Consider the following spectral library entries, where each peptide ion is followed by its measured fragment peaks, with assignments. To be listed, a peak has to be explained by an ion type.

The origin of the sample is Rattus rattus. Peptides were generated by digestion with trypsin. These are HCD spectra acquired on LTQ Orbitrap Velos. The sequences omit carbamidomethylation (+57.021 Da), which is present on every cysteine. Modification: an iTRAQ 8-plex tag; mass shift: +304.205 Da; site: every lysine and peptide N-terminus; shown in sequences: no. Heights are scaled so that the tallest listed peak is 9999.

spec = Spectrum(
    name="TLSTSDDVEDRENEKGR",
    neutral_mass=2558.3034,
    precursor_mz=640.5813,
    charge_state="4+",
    x=np.array([512.607, 1020.990, 398.227, 550.948, 406.258, 596.837, 436.570, 926.948, 768.407, 825.920, 519.340, 1024.510, 636.328, 977.473, 175.119, 636.078, 654.350, 454.267, 332.723, 710.358, 606.373, 680.992, 1011.983, 909.483, 883.435, 1077.531, 501.330, 645.837, 305.211, 651.985, 718.688, 518.788, 817.410, 968.960]),
    abundance=np.array([9999, 6406, 6191, 5193, 4411, 4397, 3628, 3505, 3451, 3142, 3042, 2839, 2634, 2598, 2482, 2060, 1924, 1886, 1872, 1841, 1822, 1672, 1440, 1418, 1406, 1315, 1162, 1116, 996, 945, 930, 926, 886, 805]),
    annotation=["y10+++", "y15++", "y7+++", "y11+++", "b1", "y7++", "y8+++", "y13++", "y10++", "y11++", "b2", "b7", "precursor-NH3++++", "y14++", "y1", "precursor-H2O++++", "y8++", "y5++", "y3++", "y9-NH3++", "b3", "y15+++", "y15-H2O++", "b6", "y12++", "y16++", "b2-H2O", "y8-NH3++", "intact tag", "y14+++", "y16+++", "y6++", "y11-NH3++", "y14-NH3++"]
)
Confidence: 99%